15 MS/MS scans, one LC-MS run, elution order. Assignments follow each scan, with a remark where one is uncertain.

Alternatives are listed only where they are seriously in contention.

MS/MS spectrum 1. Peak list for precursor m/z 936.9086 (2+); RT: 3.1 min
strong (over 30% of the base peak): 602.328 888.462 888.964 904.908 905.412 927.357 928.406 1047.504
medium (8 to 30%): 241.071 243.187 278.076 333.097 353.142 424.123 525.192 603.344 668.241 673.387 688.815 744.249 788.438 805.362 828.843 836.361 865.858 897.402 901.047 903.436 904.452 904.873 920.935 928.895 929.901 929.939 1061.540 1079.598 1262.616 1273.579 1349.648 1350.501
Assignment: TTC(pam)M(ox)SSQGSDDEQIKR 0.90
Share of listed intensity explained: 29% | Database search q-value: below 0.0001 | From protein: Septin-10 (SEPTIN10, Q9P0V9) | Neutral mass: 1871.803 Da
Matched peaks:
673.387,y5
788.438,y6
903.436,y7
904.908,prec-CH4SO++
905.412,prec-CH4SO++ M+1
928.406,prec-NH3++
1047.504,y9
1262.616,y11
1349.648,y12

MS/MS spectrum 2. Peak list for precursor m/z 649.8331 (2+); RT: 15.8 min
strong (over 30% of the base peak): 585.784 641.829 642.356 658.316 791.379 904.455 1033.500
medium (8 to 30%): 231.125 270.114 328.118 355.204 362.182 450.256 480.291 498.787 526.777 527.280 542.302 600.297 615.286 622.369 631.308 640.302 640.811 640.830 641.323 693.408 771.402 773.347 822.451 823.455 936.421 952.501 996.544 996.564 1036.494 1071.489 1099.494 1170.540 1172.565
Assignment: KHELLEEAC(pam)R 0.90
Share of listed intensity explained: 27% | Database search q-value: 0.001 | From protein: Liprin-alpha-3 (PPFIA3, O75145) | Neutral mass: 1297.652 Da
Matched peaks:
585.784,y9++
640.830,prec-H2O++
641.323,prec-NH3++
791.379,y6
904.455,y7
1033.500,y8
1170.540,y9

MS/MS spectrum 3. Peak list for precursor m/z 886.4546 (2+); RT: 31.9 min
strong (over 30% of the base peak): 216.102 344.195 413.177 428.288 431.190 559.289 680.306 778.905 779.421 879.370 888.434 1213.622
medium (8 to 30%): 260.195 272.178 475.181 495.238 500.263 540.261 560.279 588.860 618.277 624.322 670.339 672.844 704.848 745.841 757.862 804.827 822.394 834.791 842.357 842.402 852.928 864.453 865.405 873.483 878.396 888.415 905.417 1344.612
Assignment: SQQSKPQDASC(pam)LPALK 0.90
Share of listed intensity explained: 41% | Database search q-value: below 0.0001 | From protein: Presequence protease, mitochondrial (PITRM1, Q5JRX3) | Neutral mass: 1770.895 Da
Matched peaks:
216.102,b2
260.195,y2
344.195,int QSK
413.177,b4-H2O
428.288,y4
431.190,b4
559.289,b5
778.905,y14++
873.483,y8
1213.622,y11
1344.612,b12

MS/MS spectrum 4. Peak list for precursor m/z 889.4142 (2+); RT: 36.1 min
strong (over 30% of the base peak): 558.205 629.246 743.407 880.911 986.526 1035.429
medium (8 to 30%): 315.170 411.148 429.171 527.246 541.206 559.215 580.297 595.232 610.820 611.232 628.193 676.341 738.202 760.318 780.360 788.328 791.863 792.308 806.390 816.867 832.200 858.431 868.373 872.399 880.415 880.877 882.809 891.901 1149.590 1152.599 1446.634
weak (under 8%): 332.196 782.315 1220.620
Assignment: NAENEAYFKSWYQK 0.90
Share of listed intensity explained: 38% | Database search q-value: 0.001 | From protein: Phosphatidylinositol 3-kinase C2 domain-containing subunit gamma (PIK3C2G, O75747) | Neutral mass: 1776.814 Da
Matched peaks:
429.171,b4
558.205,b5
610.820,y9++
611.232,b6-H2O
629.246,b6
792.308,b7
880.415,prec-H2O++
880.911,prec-NH3++
986.526,y7
1149.590,y8
1220.620,y9

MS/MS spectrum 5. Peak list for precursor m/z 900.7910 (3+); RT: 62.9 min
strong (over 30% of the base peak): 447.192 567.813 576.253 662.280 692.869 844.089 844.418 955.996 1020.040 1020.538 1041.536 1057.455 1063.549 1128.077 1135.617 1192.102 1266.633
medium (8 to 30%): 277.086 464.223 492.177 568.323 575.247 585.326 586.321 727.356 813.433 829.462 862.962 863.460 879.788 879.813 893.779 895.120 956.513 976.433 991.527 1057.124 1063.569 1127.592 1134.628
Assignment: AVM(ox)EQSGAWVQLSQKPDGINLQER 0.99
Share of listed intensity explained: 66% | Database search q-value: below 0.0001 | From protein: RNA-binding protein Nova-1 (NOVA1, P51513) | Neutral mass: 2699.351 Da
Matched peaks:
277.086,int M(ox)E
447.192,b4
464.223,y8-NH3++
492.177,int M(ox)EQS
575.247,b5
585.326,y10++
662.280,b6
692.869,y12++
813.433,y14++
829.462,y7
844.089,y22+++
844.418,y22+++ M+1
862.962,y15++
863.460,y15++ M+1
895.120,prec-NH3+++
955.996,y16++
976.433,b9
991.527,y17++
1020.040,y18++
1020.538,y18++ M+1
1041.536,y9
1063.549,y19++
1127.592,y20++
1192.102,y21++

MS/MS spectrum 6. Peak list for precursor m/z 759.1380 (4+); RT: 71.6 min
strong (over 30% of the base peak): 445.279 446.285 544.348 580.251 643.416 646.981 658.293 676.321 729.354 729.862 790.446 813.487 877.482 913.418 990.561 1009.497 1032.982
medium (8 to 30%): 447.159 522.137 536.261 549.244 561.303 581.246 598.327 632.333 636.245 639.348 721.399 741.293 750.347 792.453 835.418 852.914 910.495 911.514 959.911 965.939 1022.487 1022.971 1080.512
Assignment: IQHSITAQDHQPTPDSC(pam)IISM(ox)VVGQLK 0.90
Share of listed intensity explained: 43% | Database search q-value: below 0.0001 | From protein: Nuclear transport factor 2 (NUTF2, P61970) | Neutral mass: 3032.523 Da
Matched peaks:
445.279,y4
544.348,y5
639.348,y11++
643.416,y6
729.354,b13++
729.862,b13++ M+1
790.446,y7
813.487,y8-CH4SO
877.482,y8
965.939,b17++
990.561,y9
1022.487,b18++

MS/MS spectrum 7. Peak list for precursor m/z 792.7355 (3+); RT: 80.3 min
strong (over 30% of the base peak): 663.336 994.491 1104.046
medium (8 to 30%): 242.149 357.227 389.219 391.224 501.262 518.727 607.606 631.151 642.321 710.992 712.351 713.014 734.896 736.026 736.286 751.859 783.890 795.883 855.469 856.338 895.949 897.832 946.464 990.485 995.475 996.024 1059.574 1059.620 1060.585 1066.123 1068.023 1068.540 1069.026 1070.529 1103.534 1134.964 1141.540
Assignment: GIAFPTSISVNNC(pam)VC(pam)HFSPLK 0.90
Share of listed intensity explained: 41% | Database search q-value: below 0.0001 | From protein: Proliferation-associated protein 2G4 (PA2G4, Q9UQ80) | Neutral mass: 2375.185 Da
Matched peaks:
242.149,b3
389.219,b4
501.262,y8++
712.351,y18+++
736.026,y19+++
751.859,y12++
994.491,y17++
1068.023,y18++
1070.529,b11-NH3
1103.534,y19++
1104.046,y19++ M+1

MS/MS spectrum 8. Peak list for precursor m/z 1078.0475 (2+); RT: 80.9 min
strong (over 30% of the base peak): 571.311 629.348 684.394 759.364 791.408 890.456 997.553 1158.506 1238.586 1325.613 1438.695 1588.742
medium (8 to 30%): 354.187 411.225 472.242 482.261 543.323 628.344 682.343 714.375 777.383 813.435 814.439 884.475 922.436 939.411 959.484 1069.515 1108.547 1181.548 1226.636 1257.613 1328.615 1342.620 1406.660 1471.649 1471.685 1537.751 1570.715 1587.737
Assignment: VTEQLIEAINNGDFEAYTK 0.90
Share of listed intensity explained: 39% | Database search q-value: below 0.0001 | From protein: Calcium/calmodulin-dependent protein kinase type II subunit delta (CAMK2D, Q13557) | Neutral mass: 2154.080 Da
Matched peaks:
411.225,y3
472.242,int TEQL
482.261,y4
571.311,b5
684.394,b6
813.435,b7
884.475,b8
997.553,b9
1069.515,prec-NH3++
1158.506,y10
1325.613,y12-NH3
1342.620,y12
1471.685,y13

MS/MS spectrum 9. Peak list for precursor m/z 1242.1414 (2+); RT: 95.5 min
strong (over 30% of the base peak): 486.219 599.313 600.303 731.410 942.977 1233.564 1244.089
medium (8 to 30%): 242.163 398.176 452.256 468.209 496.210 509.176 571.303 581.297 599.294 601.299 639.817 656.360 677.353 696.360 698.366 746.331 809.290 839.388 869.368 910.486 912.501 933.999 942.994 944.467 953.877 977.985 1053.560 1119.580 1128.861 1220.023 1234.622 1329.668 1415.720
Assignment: ALDEGIPITSASYYATVTLDQVR 0.90
Share of listed intensity explained: 27% | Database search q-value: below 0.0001 | From protein: Queuosine 5'-phosphate N-glycosylase/hydrolase (QNG1, Q5T6V5) | Neutral mass: 2482.268 Da
Matched peaks:
468.209,b5-H2O
486.219,b5
581.297,b6-H2O
599.294,b6
696.360,b7
731.410,y6
910.486,b9
933.999,y17-H2O++
942.994,y17++
1415.720,y12

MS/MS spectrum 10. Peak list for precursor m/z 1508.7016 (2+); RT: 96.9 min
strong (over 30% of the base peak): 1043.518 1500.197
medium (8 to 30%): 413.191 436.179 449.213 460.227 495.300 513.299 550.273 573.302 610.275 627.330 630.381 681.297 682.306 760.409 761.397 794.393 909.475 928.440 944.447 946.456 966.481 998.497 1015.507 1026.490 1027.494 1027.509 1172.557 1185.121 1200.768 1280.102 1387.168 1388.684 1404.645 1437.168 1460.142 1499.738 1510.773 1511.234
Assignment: MNTLLANGEVPGLFEGDEYATLMTQC(pam)K 0.90
Share of listed intensity explained: 45% | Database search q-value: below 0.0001 | From protein: Cytoplasmic dynein 1 heavy chain 1 (DYNC1H1, Q14204) | Neutral mass: 3015.389 Da
Matched peaks:
449.213,y3
460.227,b4
550.273,y4
573.302,b5
681.297,y5
794.393,y6
944.447,b9
966.481,y8
1026.490,b10-NH3
1027.494,b10-NH3 M+1
1043.518,b10
1500.197,prec-NH3++

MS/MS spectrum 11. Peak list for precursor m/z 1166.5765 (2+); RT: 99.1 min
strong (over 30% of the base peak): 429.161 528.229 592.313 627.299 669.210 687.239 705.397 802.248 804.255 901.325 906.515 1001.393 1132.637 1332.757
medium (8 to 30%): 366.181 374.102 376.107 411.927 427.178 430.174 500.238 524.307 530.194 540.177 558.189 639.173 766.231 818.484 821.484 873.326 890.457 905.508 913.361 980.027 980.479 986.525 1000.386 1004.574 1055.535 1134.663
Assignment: (pyro)-QDM(ox)PSEDVVSLQVSLINLAM(ox)K 0.99
Share of listed intensity explained: 74% | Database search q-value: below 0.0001 | From protein: Vacuolar protein sorting-associated protein 35 (VPS35, Q96QK1) | Neutral mass: 2331.138 Da
Matched peaks:
374.102,b3
429.161,int PSED
528.229,int PSEDV
530.194,a5
540.177,b5-H2O
558.189,b5
592.313,y5
627.299,int PSEDVV
669.210,b6-H2O
687.239,b6
705.397,y6
802.248,b7
818.484,y7
873.326,a8
901.325,b8
905.508,y8
980.027,y18++
1000.386,b9
1004.574,y9
1132.637,y10
1332.757,y12

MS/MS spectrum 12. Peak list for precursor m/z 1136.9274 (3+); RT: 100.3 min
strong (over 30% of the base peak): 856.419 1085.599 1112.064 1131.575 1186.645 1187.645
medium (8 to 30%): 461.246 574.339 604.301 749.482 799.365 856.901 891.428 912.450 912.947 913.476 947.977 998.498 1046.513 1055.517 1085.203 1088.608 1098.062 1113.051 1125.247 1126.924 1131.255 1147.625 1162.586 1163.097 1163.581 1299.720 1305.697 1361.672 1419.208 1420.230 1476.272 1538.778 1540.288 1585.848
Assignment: IC(pam)TLVHTAM(ox)DNPVDLIATNITPTEALLQWK 0.90
Share of listed intensity explained: 63% | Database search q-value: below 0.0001 | From protein: Tenascin-R (TNR, Q92752) | Neutral mass: 3407.760 Da
Matched peaks:
461.246,y3
574.339,y4
799.365,b14++
912.450,b16++
912.947,b16++ M+1
947.977,b17++
998.498,b18++
1046.513,b19-H2O++
1055.517,b19++
1085.599,y9
1112.064,b20++
1131.255,prec-NH3+++
1162.586,b21++
1163.097,b21++ M+1
1186.645,y10
1187.645,y10 M+1
1299.720,y11
1361.672,b25++
1538.778,b28++
1585.848,y14

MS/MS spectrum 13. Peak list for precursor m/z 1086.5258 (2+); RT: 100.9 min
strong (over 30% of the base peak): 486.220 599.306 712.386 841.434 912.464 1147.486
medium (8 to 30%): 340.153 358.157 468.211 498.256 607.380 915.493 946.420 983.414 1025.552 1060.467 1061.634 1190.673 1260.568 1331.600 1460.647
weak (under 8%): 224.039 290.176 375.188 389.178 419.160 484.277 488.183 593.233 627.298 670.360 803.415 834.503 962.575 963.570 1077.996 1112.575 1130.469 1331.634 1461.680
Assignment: QC(pam)VINVPSLC(pam)GMDHTEKR 0.60
Neutral mass: 2171.037 Da
Matched peaks:
670.360,y5
912.464,b8
1025.552,b9
1077.996,prec-NH3++
1130.469,y9-NH3
1147.486,y9
1260.568,y10

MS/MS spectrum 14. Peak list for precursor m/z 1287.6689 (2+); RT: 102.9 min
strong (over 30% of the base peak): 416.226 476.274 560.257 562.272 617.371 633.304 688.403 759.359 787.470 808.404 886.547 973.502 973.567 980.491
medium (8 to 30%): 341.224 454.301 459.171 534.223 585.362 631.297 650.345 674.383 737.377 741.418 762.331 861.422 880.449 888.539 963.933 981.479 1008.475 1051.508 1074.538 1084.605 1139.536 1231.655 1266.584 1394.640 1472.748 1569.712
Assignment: LVQLYAVVSEEPIYIVTEYMSK 0.90
Share of listed intensity explained: 33% | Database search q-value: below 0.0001 | From protein: Proto-oncogene tyrosine-protein kinase Src (SRC, P12931) | Neutral mass: 2573.323 Da
Matched peaks:
341.224,b3
454.301,b4
617.371,b5
688.403,b6
787.470,b7
886.547,b8
973.567,b9
1084.605,b10-H2O
1231.655,b11
1472.748,y12

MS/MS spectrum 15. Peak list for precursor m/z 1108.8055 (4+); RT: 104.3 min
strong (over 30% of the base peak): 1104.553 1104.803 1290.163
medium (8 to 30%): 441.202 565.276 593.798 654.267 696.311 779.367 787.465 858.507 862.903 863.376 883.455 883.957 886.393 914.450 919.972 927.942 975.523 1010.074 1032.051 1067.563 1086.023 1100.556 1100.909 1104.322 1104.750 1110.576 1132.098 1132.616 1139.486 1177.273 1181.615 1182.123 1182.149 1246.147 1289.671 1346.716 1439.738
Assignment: QQNFNTGIKDFDFWLSEVEALLASEDYGKDLASVNNLLK 0.90
Share of listed intensity explained: 71% | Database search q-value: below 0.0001 | From protein: Spectrin alpha chain, non-erythrocytic 1 (SPTAN1, Q13813) | Neutral mass: 4431.193 Da
Matched peaks:
565.276,b10-NH3++
696.311,b12-NH3++
787.465,y7
858.507,y8
862.903,b14-NH3++
883.455,y16++
883.957,y16++ M+1
886.393,b8-NH3
927.942,b15++
975.523,y18++
1032.051,y19++
1067.563,y20++
1104.322,prec-H2O++++
1104.553,prec-NH3++++
1104.803,prec-NH3++++ M+1
1132.098,y21++
1177.273,y31+++
1181.615,y22++
1182.123,y22++ M+1
1246.147,y23++
1289.671,y24++
1290.163,y24++ M+1

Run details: Source organism: Homo sapiens. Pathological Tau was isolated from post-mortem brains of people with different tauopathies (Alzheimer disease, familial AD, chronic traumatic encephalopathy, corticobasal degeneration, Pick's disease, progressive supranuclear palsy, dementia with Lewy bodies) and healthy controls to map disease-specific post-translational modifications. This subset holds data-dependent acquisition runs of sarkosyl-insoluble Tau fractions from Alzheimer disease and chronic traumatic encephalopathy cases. Experimental condition: material: cerebral cortex; clinical group: chronic traumatic encephalopathy; extract: sarkosyl-insoluble fraction. Protein digestion was performed with trypsin. Spectra from timsTOF Pro.